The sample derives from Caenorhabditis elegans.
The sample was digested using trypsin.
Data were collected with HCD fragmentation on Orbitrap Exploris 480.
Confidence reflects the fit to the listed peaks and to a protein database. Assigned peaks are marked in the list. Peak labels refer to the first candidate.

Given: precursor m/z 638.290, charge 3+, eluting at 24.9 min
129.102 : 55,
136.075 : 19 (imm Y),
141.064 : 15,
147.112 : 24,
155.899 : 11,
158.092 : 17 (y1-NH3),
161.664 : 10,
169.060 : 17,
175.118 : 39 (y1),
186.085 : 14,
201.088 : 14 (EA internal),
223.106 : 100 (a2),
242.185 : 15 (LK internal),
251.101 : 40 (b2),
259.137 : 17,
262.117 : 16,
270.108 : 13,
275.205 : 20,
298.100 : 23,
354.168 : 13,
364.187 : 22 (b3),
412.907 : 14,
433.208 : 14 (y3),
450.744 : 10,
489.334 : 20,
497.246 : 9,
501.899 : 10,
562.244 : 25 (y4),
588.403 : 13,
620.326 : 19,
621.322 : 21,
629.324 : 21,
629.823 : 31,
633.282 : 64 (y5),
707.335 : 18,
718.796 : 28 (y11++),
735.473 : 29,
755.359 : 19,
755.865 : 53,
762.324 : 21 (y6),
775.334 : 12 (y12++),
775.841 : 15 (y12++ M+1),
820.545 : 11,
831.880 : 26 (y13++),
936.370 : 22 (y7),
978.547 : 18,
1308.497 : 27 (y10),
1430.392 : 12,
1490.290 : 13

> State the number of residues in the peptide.
It contains 15 residues.

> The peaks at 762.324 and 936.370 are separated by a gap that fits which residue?
The spacing of 174.046 matches cysteine (C) with propionamide, whose residue mass is 174.046.

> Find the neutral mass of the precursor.
Taking the proton mass 1.00728 off the m/z and then multiplying by 3 gives 1911.848 Da.

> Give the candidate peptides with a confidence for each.
SYLLKNEEC(+71.04)EAEEER (confidence 90%)

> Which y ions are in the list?
y1, y3, y4, y5, y6, y7, y10, y11, y12 and y13.

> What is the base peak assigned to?
m/z 223.106 is a2: the first 2 residues (SY), charge 1+, minus CO.

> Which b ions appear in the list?
b2 and b3.